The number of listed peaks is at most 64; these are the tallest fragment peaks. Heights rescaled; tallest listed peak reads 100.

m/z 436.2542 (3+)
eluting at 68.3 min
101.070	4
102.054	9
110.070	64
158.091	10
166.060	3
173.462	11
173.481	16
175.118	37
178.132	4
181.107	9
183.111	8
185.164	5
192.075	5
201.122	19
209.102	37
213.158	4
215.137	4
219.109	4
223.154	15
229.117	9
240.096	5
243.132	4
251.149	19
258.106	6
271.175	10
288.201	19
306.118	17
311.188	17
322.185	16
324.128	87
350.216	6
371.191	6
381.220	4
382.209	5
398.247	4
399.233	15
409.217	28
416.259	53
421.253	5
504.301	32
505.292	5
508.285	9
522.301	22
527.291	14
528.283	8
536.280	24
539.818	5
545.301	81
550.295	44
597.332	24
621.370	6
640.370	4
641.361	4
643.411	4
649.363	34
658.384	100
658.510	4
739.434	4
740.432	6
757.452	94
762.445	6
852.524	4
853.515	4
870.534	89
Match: IDAHLVLEQLR
Certainty: high
Mods: none; Monoisotopic mass: 1305.7405 Da; Intensity explained: 86%; Bonds covered: 10 of 10; Order not fixed by the main ion series: none
Ions assigned:
| m/z | ion |
|---|---|
| 101.07 | immonium Q |
| 102.05 | immonium E |
| 110.07 | immonium H |
| 158.09 | y1-NH3 |
| 175.12 | y1 |
| 181.11 | internal-AH-CO |
| 185.16 | internal-LV-CO |
| 201.12 | a2 |
| 209.10 | internal-AH |
| 213.16 | internal-LV |
| 215.14 | internal-LE-CO |
| 219.11 | b4(2+) |
| 223.15 | internal-HL-CO |
| 229.12 | b2 |
| 240.10 | internal-EQ-H2O |
| 243.13 | internal-LE |
| 251.15 | internal-HL |
| 258.11 | internal-EQ |
| 271.18 | y2-NH3 |
| 288.20 | y2 |
| 322.19 | internal-AHL |
| 324.13 | internal-DAH |
| 350.22 | internal-HLV |
| 371.19 | internal-LEQ |
| 398.25 | y3-H2O |
| 399.23 | y3-NH3 |
| 416.26 | y3 |
| 421.25 | internal-AHLV |
| 504.30 | y8(2+) |
| 522.30 | a5 |
| 527.29 | y4-H2O |
| 539.82 | y9(2+) |
| 545.30 | y4 |
| 550.30 | b5 |
| 597.33 | y10(2+) |
| 621.37 | a6 |
| 640.37 | y5-H2O |
| 641.36 | y5-NH3 |
| 649.36 | b6 |
| 658.38 | y5 |
| 740.43 | y6-NH3 |
| 757.45 | y6 |
| 762.45 | b7 |
| 852.52 | y7-H2O |
| 853.52 | y7-NH3 |
| 870.53 | y7 |

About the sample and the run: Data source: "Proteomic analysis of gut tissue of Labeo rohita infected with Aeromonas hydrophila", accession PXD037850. Derived from Labeo rohita. Conditions of this sample: material: intestine tissue; treatment: vehicle (PBS injection); time: 48 hours post infection. Cleaved with trypsin. The measurements used Orbitrap Fusion as the mass spectrometer and HCD for fragmentation.